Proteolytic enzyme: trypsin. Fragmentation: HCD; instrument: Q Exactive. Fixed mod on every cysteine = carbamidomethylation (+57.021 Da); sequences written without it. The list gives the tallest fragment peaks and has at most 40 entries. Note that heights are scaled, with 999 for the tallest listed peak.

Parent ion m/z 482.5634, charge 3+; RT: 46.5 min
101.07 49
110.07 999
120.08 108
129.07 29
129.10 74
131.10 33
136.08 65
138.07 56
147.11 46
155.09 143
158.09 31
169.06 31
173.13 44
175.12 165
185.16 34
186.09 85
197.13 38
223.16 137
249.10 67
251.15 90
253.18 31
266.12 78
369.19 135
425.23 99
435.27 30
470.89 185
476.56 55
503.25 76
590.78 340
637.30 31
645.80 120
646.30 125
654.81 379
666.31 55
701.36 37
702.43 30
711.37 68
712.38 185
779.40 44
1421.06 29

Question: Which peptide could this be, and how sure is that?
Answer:
  HQSEDREELFR (99%)

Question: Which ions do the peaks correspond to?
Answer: 175.12 is y1+, 435.27 is y3+, 425.23 is y6++, 590.78 is y9++, 654.81 is y10++, 266.12 is b2+, 158.09 is y1-NH3+, 645.80 is y10-H2O++, 646.30 is y10-NH3++, 249.10 is b2-NH3+, 476.56 is prec-H2O+++, 101.07 is imm. Q, 110.07 is imm. H, 120.08 is imm. F

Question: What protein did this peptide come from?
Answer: Uncharacterized protein (LOC112296090, A0A2K1IYQ9), residues 361 to 371.

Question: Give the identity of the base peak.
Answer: It is imm. H at m/z 110.07: the immonium ion of histidine.

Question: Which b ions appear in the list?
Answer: b2.